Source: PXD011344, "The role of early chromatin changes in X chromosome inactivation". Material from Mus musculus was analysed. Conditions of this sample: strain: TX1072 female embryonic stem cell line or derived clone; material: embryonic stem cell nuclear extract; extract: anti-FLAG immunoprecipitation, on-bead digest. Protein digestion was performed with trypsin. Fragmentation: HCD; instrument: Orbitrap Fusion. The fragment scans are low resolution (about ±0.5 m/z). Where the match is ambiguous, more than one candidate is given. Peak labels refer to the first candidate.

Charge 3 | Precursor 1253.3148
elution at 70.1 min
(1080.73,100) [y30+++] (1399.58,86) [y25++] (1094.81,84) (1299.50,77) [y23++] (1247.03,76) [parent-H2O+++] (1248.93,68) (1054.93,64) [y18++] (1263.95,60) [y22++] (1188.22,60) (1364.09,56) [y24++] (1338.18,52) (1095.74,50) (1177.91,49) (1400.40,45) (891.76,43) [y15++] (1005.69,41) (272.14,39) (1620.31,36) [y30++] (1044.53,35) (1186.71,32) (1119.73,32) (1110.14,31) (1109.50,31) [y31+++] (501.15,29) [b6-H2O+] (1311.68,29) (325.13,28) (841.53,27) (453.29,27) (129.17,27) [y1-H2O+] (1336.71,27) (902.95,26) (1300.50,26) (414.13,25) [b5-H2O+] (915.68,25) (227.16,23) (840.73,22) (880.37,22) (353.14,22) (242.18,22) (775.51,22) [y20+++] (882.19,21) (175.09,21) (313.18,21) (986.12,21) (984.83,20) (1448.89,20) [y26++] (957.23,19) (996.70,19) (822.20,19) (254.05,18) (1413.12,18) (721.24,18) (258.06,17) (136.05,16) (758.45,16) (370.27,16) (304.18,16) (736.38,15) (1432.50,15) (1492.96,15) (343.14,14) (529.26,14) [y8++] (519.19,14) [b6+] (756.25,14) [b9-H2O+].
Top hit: GSASESPSASVAEATTTDVQVTPTALLQLDREQIRK as its M+1 isotope
Confidence: unlikely
Other candidates: GSASESPSASVAEATTTDVQVTPTALLQ(+0.98)LDREQIRK - unlikely; GSASESPSASVAEATTTDVQ(+0.98)VTPTALLQLDREQIRK - unlikely; GSASESPSASVAEATTTDVQVTPTALLQLDREQ(+0.98)IRK - unlikely